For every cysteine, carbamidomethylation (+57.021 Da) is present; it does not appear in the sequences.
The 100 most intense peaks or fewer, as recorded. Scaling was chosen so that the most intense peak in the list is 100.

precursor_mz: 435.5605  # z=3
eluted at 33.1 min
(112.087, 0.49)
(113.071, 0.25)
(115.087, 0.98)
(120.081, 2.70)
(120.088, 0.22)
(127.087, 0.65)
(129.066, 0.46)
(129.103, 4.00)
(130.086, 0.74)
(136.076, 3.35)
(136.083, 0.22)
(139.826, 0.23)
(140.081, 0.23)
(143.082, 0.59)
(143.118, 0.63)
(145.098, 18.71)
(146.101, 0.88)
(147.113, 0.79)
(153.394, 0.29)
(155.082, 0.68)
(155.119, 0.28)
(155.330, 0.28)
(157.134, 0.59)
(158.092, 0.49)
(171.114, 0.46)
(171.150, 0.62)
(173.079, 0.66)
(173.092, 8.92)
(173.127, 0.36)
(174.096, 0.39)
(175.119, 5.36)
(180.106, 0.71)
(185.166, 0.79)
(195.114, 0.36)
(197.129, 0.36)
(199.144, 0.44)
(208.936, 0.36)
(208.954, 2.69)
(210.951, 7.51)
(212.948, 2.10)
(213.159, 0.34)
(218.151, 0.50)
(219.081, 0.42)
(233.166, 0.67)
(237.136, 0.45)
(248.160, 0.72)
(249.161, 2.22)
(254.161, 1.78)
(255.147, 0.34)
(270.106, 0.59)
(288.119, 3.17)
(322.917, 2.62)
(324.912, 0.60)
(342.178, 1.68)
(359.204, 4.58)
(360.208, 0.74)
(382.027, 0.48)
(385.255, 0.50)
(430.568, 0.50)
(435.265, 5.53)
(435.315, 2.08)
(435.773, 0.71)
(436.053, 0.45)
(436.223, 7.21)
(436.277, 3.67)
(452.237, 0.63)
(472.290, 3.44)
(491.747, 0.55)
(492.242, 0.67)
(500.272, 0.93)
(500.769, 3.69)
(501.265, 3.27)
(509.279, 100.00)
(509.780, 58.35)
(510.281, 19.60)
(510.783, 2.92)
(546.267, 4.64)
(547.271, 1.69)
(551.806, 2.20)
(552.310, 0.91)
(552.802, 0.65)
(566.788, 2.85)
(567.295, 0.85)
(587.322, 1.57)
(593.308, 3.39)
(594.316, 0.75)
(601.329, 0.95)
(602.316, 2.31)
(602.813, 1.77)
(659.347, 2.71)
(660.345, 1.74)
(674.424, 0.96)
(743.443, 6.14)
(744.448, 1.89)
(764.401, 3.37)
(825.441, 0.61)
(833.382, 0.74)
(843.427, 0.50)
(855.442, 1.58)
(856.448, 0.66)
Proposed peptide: TADPRYELPSR
Confidence in the match: very strong
Chemical formula: C56H89N17O19
Monoisotopic mass: 1303.6521 Da
Precursor mass error: +5.8 ppm
Intensity explained: 75%
Protein: E3 SUMO-protein ligase ZBED1 (ZBED1, O96006)
Position in protein: 155-165
Residues the ladder does not order: P4-R5, P9-S10
Explained peaks:
R-NH3 immonium	112.087
Y immonium	136.076
a2	145.098
a2 M+1	146.101
b2-H2O	155.082
y1-NH3	158.092
b2	173.092
b2 M+1	174.096
y1	175.119
y3++	180.106
internal-PR	254.161
b3-H2O	270.106
b3	288.119
y3-NH3	342.178
y3	359.204
y3 M+1	360.208
y7-NH3++	452.237
y4	472.290
y8-H2O++	500.272
y8-NH3++	500.769
y8++	509.279
y8++ M+1	509.780
y8++ M+2	510.281
y8++ M+3	510.783
internal-PRYE	546.267
internal-PRYE M+1	547.271
y9++	566.788
y10-H2O++	593.308
y5	601.329
y10++	602.316
y10++ M+1	602.813
y6	764.401
b7	833.382

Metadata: Organism of origin: Homo sapiens. Digestion protease: trypsin. Ion dissociation was performed by HCD.